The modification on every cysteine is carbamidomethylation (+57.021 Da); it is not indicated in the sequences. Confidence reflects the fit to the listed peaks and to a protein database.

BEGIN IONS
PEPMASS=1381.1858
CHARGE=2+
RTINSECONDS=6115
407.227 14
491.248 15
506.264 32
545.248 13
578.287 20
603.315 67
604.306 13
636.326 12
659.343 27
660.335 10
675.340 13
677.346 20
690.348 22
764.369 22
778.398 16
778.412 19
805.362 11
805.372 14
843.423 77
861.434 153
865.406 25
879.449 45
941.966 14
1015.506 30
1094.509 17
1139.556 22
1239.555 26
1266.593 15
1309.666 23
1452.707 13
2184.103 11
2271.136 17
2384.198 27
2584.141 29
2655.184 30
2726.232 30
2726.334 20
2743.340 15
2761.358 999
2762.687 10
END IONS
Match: VDYLSVTTPYGISVSDWIEQTYPK
Certainty: 90%
Precursor mass error: +1.3 ppm | Intensity explained: 73% | Cleavages seen: 11 of 23 | From protein: Capsid and scaffold protein (A0A6M4B771) | Location: 270-293 | Precursor neutral mass: 2760.357 Da
Assigned peaks: 407.227 y3; 491.248 b4; 578.287 b5; 636.326 y5; 659.343 b6-H2O; 677.346 b6; 778.398 b7; 861.434 b8-H2O; 879.449 b8; 941.966 y16^2+; 1139.556 b10; 1266.593 y10; 1309.666 b12; 1452.707 y12; 2184.103 y19; 2271.136 y20; 2384.198 y21; 2761.358 parent

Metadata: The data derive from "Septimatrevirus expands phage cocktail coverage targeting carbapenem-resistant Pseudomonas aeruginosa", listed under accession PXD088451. Digest: trypsin. Mass spectrometer used: timsTOF HT.